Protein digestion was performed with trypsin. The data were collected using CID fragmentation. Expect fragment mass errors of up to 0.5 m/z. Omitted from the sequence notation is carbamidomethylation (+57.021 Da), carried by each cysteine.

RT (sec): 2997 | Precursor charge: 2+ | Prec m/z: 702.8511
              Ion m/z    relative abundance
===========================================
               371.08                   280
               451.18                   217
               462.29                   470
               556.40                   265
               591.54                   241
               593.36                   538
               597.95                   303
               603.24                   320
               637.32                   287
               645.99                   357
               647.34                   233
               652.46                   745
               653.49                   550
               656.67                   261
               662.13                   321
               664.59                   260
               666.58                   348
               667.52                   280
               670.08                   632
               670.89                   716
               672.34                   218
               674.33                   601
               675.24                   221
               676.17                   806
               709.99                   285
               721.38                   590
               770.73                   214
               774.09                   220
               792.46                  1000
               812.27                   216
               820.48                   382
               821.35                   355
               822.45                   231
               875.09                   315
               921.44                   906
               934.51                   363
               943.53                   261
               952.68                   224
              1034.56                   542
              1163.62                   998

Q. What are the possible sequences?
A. IQELEAQMGVMR 99%

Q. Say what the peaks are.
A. 792.46 y(7) | 1163.62 y(10) | 921.44 y(8) | 721.38 y(6) | 1034.56 y(9) | 593.36 y(5) | 462.29 y(4) | 637.32 y(11)-H2O^2 | 943.53 b(8)

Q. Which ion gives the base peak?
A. m/z: 792.46 | Ion: y(7) | Description: the last 7 residues (AQMGVMR), charge 1+

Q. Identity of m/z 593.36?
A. At m/z 593.36: y(5), corresponding to the last 5 residues (MGVMR), charge 1+.

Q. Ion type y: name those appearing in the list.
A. y4, y5, y6, y7, y8, y9 and y10.